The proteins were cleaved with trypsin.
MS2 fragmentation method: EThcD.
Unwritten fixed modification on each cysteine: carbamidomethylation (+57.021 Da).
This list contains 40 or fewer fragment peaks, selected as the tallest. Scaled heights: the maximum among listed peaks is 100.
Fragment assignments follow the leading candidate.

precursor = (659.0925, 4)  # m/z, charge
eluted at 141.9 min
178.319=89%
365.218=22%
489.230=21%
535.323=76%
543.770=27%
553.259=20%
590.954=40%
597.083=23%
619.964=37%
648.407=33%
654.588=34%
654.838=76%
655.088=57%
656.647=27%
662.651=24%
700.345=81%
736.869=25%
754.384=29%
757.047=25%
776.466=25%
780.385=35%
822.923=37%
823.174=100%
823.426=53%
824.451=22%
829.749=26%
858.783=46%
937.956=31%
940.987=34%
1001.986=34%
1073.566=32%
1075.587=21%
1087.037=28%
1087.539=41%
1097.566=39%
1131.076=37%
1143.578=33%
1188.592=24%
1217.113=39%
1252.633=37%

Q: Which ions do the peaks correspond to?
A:
- 365.218: y(3)
- 535.323: y(5)
- 648.407: y(6)
- 776.466: y(7)
- 1075.587: z(10)
- 940.987: z(17)(2+)
- 1073.566: z(19)(2+)
- 1131.076: z(20)(2+)
- 1188.592: z(21)(2+)
- 553.259: b(14)(3+)
- 590.954: b(15)(3+)
- 619.964: b(16)(3+)
- 662.651: b(17)(3+)
- 700.345: b(18)(3+)
- 757.047: b(20)(3+)
- 829.749: b(22)(3+)
- 489.230: c(4)
- 754.384: c(6)
- 543.770: c(9)(2+)
- 736.869: c(12)(2+)
- 780.385: c(13)(2+)
- 937.956: c(16)(2+)
- 1001.986: c(17)(2+)
- 1087.037: c(19)(2+)
- 1143.578: c(20)(2+)
- 1217.113: c(21)(2+)
- 1252.633: c(22)(2+)
- 654.588: prec-18(4+)
- 654.838: prec-17(4+)
- 655.088: prec-17(4+) M+1
- 1087.539: c(19)(2+) M+1

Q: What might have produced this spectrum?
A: QLDDKHNFALICSDLSQLGLFAK (prob. 0.95)

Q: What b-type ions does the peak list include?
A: b14, b15, b16, b17, b18, b20 and b22.